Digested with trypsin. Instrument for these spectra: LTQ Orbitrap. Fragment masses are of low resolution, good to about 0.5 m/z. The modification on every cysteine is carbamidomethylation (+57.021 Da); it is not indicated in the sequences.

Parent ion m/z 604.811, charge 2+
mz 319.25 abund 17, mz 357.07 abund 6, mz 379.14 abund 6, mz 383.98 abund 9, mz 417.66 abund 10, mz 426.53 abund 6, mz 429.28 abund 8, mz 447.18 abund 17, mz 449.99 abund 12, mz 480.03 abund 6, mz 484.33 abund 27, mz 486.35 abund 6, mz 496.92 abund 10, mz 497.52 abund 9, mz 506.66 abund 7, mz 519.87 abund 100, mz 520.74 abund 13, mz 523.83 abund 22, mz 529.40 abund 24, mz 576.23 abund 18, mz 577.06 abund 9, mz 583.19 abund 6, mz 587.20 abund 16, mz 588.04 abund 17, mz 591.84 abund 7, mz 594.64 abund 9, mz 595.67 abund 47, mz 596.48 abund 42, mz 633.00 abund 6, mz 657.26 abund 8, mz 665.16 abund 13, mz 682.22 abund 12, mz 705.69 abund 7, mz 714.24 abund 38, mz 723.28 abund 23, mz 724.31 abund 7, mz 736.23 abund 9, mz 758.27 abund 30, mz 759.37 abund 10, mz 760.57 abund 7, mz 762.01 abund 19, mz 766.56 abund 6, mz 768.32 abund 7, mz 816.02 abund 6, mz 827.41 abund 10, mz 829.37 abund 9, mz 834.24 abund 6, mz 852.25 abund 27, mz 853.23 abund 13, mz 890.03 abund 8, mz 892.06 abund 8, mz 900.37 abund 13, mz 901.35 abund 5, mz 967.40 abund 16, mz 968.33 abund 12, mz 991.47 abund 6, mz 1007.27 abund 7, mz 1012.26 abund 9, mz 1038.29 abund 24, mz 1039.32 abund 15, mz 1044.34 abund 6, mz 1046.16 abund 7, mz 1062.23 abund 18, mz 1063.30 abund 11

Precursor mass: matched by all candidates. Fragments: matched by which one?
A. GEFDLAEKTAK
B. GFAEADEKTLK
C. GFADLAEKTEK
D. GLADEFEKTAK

Option D, GLADEFEKTAK. The counts of b and y ions that match are 9 for A, 2 for B, 3 for C and 17 for D.

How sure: high
Ion assignments:
319.25 y3
447.18 y4
576.23 y5
723.28 y6
852.25 y7
426.53 y7++
967.40 y8
484.33 y8++
1038.29 y9
519.87 y9++
357.07 b4
633.00 b6
991.47 b9
1062.23 b10
834.24 y7-H2O
1044.34 b10-H2O
595.67 parent-H2O++
577.06 y5 isotope
724.31 y6 isotope
853.23 y7 isotope
968.33 y8 isotope
1039.32 y9 isotope
1063.30 b10 isotope